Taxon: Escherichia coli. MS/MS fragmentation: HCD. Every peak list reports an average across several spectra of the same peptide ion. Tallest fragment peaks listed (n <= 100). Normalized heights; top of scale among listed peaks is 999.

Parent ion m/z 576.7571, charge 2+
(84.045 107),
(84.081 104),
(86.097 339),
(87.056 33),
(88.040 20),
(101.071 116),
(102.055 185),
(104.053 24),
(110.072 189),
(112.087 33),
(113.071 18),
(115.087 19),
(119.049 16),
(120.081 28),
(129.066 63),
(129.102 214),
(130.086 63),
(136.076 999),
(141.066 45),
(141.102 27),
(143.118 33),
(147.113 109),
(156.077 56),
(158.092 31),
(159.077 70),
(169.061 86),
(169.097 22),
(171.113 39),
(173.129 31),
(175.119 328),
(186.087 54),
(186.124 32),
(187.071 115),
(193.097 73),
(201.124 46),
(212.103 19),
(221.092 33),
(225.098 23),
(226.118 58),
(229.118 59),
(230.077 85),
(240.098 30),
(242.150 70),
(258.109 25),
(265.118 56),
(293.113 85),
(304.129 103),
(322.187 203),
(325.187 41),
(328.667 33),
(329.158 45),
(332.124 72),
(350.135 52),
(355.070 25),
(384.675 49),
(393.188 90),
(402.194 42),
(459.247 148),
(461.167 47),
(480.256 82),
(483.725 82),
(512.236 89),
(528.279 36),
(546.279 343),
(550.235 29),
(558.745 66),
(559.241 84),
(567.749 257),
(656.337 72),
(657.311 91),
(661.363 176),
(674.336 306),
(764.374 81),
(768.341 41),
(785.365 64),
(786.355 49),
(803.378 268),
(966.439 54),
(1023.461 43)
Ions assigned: 84.045 imm(E-18), 101.071 imm(Q), 102.055 a1, 110.072 imm(H), 112.087 imm(R-17), 120.081 imm(F), 136.076 imm(Y), 158.092 y1-17, 159.077 a2, 169.061 b2-18, 175.119 y1, 187.071 b2, 193.097 int GY-28, 221.092 int GY, 225.098 int SH, 240.098 int EQ-18, 258.109 int EQ, 265.118 int YE-28, 293.113 int YE, 322.187 y2, 328.667 y5-18^2, 329.158 y5-17^2, 332.124 b3-18, 350.135 b3, 393.188 y6-18^2, 402.194 y6^2, 459.247 y3, 461.167 b4-18, 483.725 y7^2, 512.236 y8^2, 546.279 y4, 567.749 prec-18^2, 657.311 y5-17, 674.336 y5, 785.365 y6-18, 786.355 y6-17, 803.378 y6, 966.439 y7, 1023.461 y8
Peptide: EGYEQSHFR
Confidence: 99%
Mods: none; Formula: C50H69N15O17; Cleavages seen: 8 of 8; Source protein: Aminoalkylphosphonate N-acetyltransferase (phnO, P16691); Protein positions: 131-139; Taxon: Escherichia coli; Residues the ladder does not order: none